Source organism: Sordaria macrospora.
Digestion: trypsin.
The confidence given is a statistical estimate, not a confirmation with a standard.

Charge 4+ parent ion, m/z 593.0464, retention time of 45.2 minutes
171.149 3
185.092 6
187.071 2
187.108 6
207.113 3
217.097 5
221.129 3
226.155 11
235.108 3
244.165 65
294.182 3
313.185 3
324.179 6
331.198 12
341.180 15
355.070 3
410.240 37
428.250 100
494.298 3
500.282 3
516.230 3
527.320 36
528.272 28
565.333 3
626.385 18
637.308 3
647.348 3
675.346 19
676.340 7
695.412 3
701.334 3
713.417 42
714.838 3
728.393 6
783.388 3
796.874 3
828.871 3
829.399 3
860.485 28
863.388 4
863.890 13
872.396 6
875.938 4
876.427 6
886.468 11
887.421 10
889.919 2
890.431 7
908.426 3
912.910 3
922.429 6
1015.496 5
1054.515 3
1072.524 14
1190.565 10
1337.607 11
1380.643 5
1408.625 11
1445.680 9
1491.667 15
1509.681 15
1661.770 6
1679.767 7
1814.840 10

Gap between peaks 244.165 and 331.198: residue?
They sit 87.033 apart, and that matches serine (S) (residue mass 87.032).

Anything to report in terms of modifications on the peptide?
Yes. To report: oxidation on M9 and oxidation on M10.

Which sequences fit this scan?
IREEFPDRM(+15.99)M(+15.99)ATFSVVPSPK
Confidence: very high, 99%

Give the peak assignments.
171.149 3 n/a
185.092 6 internal PS
187.071 2 n/a
187.108 6 internal SV
207.113 3 internal FS-CO
217.097 5 internal FS-H2O
221.129 3 n/a
226.155 11 y2-H2O
235.108 3 internal FS
244.165 65 y2
294.182 3 n/a
313.185 3 y3-H2O
324.179 6 n/a
331.198 12 y3
341.180 15 n/a
355.070 3 n/a
410.240 37 y4-H2O
428.250 100 y4
494.298 3 n/a
500.282 3 a4
516.230 3 n/a
527.320 36 y5
528.272 28 b4
565.333 3 n/a
626.385 18 y6
637.308 3 n/a
647.348 3 a5
675.346 19 b5
676.340 7 n/a
695.412 3 y7-H2O
701.334 3 n/a
713.417 42 y7
714.838 3 n/a
728.393 6 n/a
783.388 3 n/a
796.874 3 n/a
828.871 3 b13^2
829.399 3 n/a
860.485 28 y8
863.388 4 b14-H2O^2
863.890 13 b14-NH3^2
872.396 6 b14^2
875.938 4 n/a
876.427 6 n/a
886.468 11 n/a
887.421 10 b7
889.919 2 n/a
890.431 7 n/a
908.426 3 n/a
912.910 3 b15-H2O^2
922.429 6 n/a
1015.496 5 n/a
1054.515 3 b18-H2O^2
1072.524 14 n/a
1190.565 10 b9
1337.607 11 b10
1380.643 5 a11
1408.625 11 b11
1445.680 9 b12-CH4SO
1491.667 15 b12-H2O
1509.681 15 b12
1661.770 6 n/a
1679.767 7 n/a
1814.840 10 n/a

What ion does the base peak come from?
The m/z 428.250 peak is y4, meaning the last 4 residues (PSPK), charge 1+.

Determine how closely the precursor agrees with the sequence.
Referenced to the computed m/z of 593.0462, the error is +0.4 ppm.

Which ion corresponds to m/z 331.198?
Identity of m/z 331.198: y3 - the last 3 residues (SPK), charge 1+.

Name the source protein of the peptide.
Tubulin beta chain (SMACR_00640, A0A8S8ZB69), residues 109 to 128; the same sequence is also encoded elsewhere (other genes: 1).